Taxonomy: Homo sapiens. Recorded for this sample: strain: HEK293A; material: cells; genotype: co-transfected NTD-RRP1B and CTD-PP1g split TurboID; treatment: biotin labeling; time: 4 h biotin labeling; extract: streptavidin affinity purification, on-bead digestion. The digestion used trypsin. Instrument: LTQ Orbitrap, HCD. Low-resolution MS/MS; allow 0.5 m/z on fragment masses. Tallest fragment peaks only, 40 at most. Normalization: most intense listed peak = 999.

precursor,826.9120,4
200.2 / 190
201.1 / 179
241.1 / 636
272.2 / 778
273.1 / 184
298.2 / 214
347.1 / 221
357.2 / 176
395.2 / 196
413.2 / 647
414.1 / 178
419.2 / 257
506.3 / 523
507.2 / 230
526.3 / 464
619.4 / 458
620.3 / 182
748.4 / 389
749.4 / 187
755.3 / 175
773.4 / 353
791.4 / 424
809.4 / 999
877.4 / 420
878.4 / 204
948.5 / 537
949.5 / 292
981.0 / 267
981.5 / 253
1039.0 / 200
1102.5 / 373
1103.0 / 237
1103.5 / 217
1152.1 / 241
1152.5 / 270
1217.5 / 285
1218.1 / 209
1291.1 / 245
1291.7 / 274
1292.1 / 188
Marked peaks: y2 +PR = 272.2 | y3 +F = 419.2 | y4 +S = 506.3 | y5 +L = 619.4 | y6 +E = 748.4 | y7 +E = 877.4 | y8 +A = 948.5 | y18²⁺ = 981.0 | y22²⁺ = 1217.5 | y23²⁺ +F = 1291.1 | b2 +[+27.9949]-IV = 241.1 | b3 +G = 298.2 | b4 +D = 413.2 | b5 +L = 526.3 | b10 = 1102.5 | b4-H2O = 395.2 | b4 isotope = 414.1 | y4 isotope = 507.2 | y5 isotope = 620.3 | y6 isotope = 749.4 | y7 isotope = 878.4 | y8 isotope = 949.5
Putative peptide: [+27.9949]-IVGDLAQFMVQNGLSRAEAEAQAEELSFPR
Probability: 0.85
Next best: anything else (prob. 0.15)
Formula: C143H226N40O48S
Backbone bonds with an ion: 15 of 29
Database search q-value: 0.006
Stretches of unproven order: I1-V2, A6-Q7, M9-V10, Q11-N12, G13-Q22, P29-R30